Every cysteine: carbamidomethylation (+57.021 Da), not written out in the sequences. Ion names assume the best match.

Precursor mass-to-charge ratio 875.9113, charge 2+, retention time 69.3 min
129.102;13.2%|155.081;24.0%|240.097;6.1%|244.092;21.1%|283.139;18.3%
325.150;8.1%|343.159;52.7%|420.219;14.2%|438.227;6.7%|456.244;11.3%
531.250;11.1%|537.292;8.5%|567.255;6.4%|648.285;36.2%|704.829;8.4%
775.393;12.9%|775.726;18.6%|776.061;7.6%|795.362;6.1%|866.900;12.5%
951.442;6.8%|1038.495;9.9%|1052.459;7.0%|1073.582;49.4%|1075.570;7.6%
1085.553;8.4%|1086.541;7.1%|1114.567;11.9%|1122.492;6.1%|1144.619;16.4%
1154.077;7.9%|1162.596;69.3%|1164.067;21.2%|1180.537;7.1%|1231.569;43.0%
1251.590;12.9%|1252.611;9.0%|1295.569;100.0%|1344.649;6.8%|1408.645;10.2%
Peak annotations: 1295.569 (y12), 343.159 (b3), 1231.569 (y12-CH4SO), 648.285 (y12++), 244.092 (b2), 420.219 (y4), 866.900 (prec-H2O++), 456.244 (b4), 1408.645 (y13), 1038.495 (y10), 704.829 (y13++), 325.150 (b3-H2O), 1344.649 (y13-CH4SO), 951.442 (y9), 438.227 (b4-H2O), 795.362 (y7)
Candidate sequences: {"QDVLPCSGVM(ox)LDGTSR": "90%"}
Calculated mass: 1749.8026 Da | Precursor mass error: +3.1 ppm | Bond coverage: 7 of 15 | From protein: Alcohol dehydrogenase 6A (class V) (Adh6a, E9Q5Z6)

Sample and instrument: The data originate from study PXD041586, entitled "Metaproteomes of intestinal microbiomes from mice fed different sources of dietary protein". Study of how the source of dietary protein changes gut microbiota composition and function in mice, using metaproteomics of fecal samples. Conventional and germ-free C57BL/6J mice were fed a series of defined diets (soy, casein, brown rice, yeast, pea, egg white protein at 20% or 40%) for one week each, with feces collected at the end of each week. Fecal pellets bead-beaten in SDT buffer, FASP with trypsin digestion; 600 ng peptides on 75 cm C18 EASY-Spray column, 140-min gradient, Q Exactive HF data-dependent acquisition; spectral counting. Sample details: strain: C57BL/6J; material: feces; treatment: 20% casein protein diet. The digest was prepared with trypsin. Fragment spectra were generated by HCD and measured on Q Exactive HF.